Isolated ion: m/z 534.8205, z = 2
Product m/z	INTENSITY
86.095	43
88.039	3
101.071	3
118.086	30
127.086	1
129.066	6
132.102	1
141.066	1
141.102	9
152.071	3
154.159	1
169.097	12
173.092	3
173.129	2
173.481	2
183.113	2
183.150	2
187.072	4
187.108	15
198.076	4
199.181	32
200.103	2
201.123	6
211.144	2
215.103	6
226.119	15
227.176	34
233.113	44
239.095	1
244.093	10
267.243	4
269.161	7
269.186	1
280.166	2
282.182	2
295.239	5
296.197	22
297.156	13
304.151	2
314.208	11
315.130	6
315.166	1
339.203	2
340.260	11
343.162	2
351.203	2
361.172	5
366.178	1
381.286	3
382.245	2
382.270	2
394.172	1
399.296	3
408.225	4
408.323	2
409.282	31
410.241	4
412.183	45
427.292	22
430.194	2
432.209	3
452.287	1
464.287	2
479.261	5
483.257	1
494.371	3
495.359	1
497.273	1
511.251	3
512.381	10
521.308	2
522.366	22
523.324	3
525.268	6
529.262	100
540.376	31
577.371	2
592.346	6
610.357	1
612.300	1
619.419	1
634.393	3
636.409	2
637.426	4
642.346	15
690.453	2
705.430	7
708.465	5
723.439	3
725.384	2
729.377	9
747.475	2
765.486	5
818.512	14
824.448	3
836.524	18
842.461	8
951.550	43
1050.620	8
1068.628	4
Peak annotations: 118.086 y1 +V, 233.113 y2 +D, 304.151 y3 +A, 361.172 y4 +G, 432.209 y5 +A, 529.262 y6 +P, 642.346 y7 +L, 729.377 y8 +S, 842.461 y9 +L, 227.176 b2 +LL, 340.260 b3 +L, 427.292 b4 +S, 540.376 b5 +L, 637.426 b6 +P, 708.465 b7 +A, 765.486 b8 +G, 836.524 b9 +A, 951.550 b10 +D, 215.103 y2-H2O, 343.162 y4-H2O, 511.251 y6-H2O, 824.448 y9-H2O, 409.282 b4-H2O, 522.366 b5-H2O, 619.419 b6-H2O, 690.453 b7-H2O, 747.475 b8-H2O, 818.512 b9-H2O, 199.181 a2, 399.296 a4, 512.381 a5, 1068.628 precursor, 101.071 internal-AG-CO, 129.066 internal-AG, 141.102 internal-PA-CO, 169.097 internal-PA, 173.129 internal-LS-CO, 183.113 internal-LS-H2O, 183.150 internal-LP-CO, 187.072 internal-AD, 200.103 internal-AGA, 201.123 internal-LS, 211.144 internal-LP, 226.119 internal-PAG, 244.093 internal-GAD, 282.182 internal-LPA, 296.197 internal-LLS-H2O, 297.156 internal-PAGA, 314.208 internal-LLS, 315.130 internal-AGAD, 339.203 internal-LPAG, 412.183 internal-PAGAD, 86.095 imm. L/I, 88.039 imm. D
Top candidate: LLLSLPAGADV, probability 99%
Modified residues: none
Calculated monoisotopic mass: 1067.6227 Da
Share of listed intensity explained: 85%
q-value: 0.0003
Residues whose order the peaks leave open: none

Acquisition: Sampled organism(s): Homo sapiens. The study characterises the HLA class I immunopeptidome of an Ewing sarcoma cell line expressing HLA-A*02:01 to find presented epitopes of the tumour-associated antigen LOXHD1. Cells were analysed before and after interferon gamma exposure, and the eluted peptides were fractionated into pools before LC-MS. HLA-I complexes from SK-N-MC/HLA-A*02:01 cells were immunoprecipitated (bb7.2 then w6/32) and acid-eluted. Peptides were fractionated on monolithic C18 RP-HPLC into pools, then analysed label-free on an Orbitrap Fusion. Conditions of this sample: run type: fraction series; strain: SK-N-MC expressing HLA-A*02:01; material: cells; health: Ewing sarcoma; treatment: untreated; extract: HLA class I peptides (bb7.2 immunoprecipitation); fraction: 1. Protease: none. The measurements were made on Orbitrap Fusion.